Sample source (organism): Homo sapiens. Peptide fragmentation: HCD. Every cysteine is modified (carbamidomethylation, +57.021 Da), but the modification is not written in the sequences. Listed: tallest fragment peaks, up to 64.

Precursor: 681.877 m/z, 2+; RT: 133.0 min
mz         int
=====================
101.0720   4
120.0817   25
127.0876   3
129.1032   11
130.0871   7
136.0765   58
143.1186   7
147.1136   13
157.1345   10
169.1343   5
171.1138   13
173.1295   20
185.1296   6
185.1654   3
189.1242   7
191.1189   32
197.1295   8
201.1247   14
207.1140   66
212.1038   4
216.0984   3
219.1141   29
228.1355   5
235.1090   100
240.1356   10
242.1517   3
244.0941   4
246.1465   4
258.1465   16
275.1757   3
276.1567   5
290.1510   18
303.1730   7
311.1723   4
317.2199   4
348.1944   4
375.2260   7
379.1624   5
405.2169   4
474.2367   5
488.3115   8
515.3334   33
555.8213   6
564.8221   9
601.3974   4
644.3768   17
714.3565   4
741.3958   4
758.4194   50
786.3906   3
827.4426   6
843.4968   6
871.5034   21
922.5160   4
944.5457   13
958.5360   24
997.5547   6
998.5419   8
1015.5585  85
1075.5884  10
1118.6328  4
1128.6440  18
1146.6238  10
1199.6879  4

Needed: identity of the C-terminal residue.
L/I (leucine or isoleucine).

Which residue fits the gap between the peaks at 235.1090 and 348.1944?
gap=113.0854; residue=leucine or isoleucine (L/I); residue mass=113.0841

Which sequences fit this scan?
{"YAIGSLNEGRIGI": "99%"}

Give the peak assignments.
y_2 (189.1242), y_5 (515.3334), y_6 (644.3768), y_7 (758.4194), y_8 (871.5034), y_9 (958.5360), y_10 (1015.5585), y_11 (1128.6440), y_11++ (564.8221), y_12 (1199.6879), b_2 (235.1090), b_3 (348.1944), b_4 (405.2169), y_2-H2O (171.1138), y_7-NH3 (741.3958), y_10-H2O (997.5547), y_11-H2O++ (555.8213), b_5-H2O (474.2367), a_2 (207.1140), internal-AI-CO (157.1345), internal-SL-CO (173.1295), internal-AI (185.1296), internal-SL (201.1247), internal-NE-CO (216.0984), internal-LN (228.1355), internal-IGS-H2O (240.1356), internal-AIG (242.1517), internal-NE (244.0941), internal-IGS (258.1465), Y immonium (136.0765)

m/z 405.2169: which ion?
That's b_4 at m/z 405.2169, in other words the first 4 residues (YAIG), charge 1+.

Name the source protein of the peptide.
Short/branched chain specific acyl-CoA dehydrogenase, mitochondrial (ACADSB, P45954), residues 285 to 297.

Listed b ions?
b2, b3 and b4.